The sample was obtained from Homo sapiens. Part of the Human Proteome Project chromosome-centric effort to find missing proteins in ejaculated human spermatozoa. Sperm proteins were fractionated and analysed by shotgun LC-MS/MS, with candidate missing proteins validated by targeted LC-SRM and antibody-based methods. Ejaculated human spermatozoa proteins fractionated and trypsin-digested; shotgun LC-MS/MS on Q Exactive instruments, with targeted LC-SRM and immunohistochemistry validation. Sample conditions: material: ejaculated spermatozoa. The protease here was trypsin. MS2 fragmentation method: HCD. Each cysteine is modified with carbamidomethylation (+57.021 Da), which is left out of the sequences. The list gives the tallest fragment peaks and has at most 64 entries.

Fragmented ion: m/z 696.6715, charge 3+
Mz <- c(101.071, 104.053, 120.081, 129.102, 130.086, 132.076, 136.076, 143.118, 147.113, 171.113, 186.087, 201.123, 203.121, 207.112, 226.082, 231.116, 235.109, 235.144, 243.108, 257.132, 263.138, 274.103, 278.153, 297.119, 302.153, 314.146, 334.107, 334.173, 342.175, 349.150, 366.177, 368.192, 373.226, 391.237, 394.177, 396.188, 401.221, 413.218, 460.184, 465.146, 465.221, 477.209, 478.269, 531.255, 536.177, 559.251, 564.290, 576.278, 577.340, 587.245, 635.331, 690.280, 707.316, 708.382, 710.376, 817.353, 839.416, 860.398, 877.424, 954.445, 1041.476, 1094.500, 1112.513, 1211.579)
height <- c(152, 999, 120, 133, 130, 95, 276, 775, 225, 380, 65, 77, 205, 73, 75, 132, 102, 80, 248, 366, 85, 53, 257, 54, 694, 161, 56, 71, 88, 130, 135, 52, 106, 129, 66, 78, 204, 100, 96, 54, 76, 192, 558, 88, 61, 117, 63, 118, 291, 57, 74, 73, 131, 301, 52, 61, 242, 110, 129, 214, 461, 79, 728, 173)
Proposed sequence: GLMVYANQVASDMMVSLMK
Estimated confidence: very high, 99%
Precursor mass error: +0.1 ppm | Share of listed intensity explained: 82% | Protein: A-kinase anchor protein 4 (AKAP4, Q5JQC9) | Protein positions: 332-350 | Organism: Homo sapiens | Stretches of unproven order: G1-L2, A6-Q8
Assigned peaks:
- 101.071: immonium Q
- 104.053: immonium M
- 129.102: y1-H2O
- 130.086: y1-NH3
- 136.076: immonium Y
- 143.118: a2
- 147.113: y1
- 171.113: b2
- 186.087: int(AN)
- 201.123: int(SL)
- 203.121: int(MV-CO)
- 207.112: int(YA-CO)
- 231.116: int(MV)
- 235.109: int(YA)
- 235.144: int(VY-CO)
- 243.108: int(NQ)
- 263.138: int(VY)
- 274.103: int(ASD)
- 278.153: y2
- 302.153: b3
- 314.146: int(ANQ)
- 334.107: int(SDM)
- 334.173: int(VYA)
- 342.175: int(NQV)
- 349.150: int(YAN)
- 373.226: y3-H2O
- 391.237: y3
- 394.177: int(MVY)
- 401.221: b4
- 465.146: int(SDMM)
- 477.209: int(YANQ)
- 478.269: y4
- 564.290: b5
- 577.340: y5
- 708.382: y6
- 839.416: y7
- 860.398: b8-NH3
- 877.424: b8
- 954.445: y8
- 1041.476: y9
- 1094.500: y10-H2O
- 1112.513: y10
- 1211.579: y11